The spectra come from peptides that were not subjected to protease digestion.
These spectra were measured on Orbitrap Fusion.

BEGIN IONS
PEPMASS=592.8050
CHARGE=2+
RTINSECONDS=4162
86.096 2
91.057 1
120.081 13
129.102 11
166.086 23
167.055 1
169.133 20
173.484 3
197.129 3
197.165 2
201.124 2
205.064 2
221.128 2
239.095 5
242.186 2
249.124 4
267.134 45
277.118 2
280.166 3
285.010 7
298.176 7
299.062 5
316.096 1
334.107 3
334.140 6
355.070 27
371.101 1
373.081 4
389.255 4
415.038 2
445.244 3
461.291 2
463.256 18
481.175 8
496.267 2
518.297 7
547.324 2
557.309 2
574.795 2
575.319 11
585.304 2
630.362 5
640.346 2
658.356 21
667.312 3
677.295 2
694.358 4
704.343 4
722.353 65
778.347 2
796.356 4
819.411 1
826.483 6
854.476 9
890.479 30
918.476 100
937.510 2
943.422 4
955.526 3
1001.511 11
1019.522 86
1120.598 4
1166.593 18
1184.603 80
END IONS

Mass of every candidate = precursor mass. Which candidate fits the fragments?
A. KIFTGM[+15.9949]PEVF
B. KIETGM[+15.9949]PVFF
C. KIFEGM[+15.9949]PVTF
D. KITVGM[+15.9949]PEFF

C, which is KIFEGM[+15.9949]PVTF. Counting the matched b and y ions gives 8 for A, 4 for B, 14 for C and 4 for D.

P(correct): 0.99
Peaks accounted for: {"86.096": "Imm-L/I", "120.081": "Imm-F", "166.086": "y1", "169.133": "int. PV-CO", "197.129": "int. PV", "201.124": "int. VT", "205.064": "int. GM[+15.9949]", "242.186": "b2", "249.124": "y2-H2O", "267.134": "y2", "277.118": "int. FE", "280.166": "int. PVT-H2O", "298.176": "int. PVT", "316.096": "int. EGM[+15.9949]-H2O", "334.107": "int. EGM[+15.9949]", "334.140": "int. FEG", "389.255": "b3", "445.244": "y4-H2O", "463.256": "y4", "481.175": "int. FEGM[+15.9949]", "518.297": "b4", "547.324": "a5", "557.309": "b5-H2O", "575.319": "b5", "658.356": "b6-CH4SO", "667.312": "y6", "694.358": "a6", "704.343": "b6-H2O", "722.353": "b6", "778.347": "y7-H2O", "796.356": "y7", "819.411": "b7", "854.476": "b8-CH4SO", "890.479": "a8", "918.476": "b8", "943.422": "y8", "955.526": "b9-CH4SO", "1001.511": "b9-H2O", "1019.522": "b9", "1184.603": "precursor"}